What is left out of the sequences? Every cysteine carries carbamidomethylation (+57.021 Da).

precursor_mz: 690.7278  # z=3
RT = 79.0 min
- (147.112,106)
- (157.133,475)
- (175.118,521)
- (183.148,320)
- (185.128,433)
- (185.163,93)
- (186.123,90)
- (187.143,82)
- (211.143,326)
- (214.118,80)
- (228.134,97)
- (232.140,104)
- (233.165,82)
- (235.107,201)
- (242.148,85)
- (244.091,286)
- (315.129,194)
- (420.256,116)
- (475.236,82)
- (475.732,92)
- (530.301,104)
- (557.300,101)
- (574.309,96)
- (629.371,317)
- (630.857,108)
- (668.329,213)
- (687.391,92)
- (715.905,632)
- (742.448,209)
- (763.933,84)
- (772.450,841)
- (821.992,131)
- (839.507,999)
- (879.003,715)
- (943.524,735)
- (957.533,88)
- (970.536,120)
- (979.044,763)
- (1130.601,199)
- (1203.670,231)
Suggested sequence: none found

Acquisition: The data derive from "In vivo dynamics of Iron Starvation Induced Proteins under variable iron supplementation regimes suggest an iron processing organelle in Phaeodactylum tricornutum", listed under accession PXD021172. Sample source (organism): Phaeodactylum tricornutum. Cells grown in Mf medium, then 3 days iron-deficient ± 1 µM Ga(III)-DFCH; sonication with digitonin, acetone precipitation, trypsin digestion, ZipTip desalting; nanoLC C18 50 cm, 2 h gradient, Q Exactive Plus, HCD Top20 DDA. Recorded for this sample: material: cells. Proteolysis: trypsin. The spectra were recorded on Q Exactive Plus.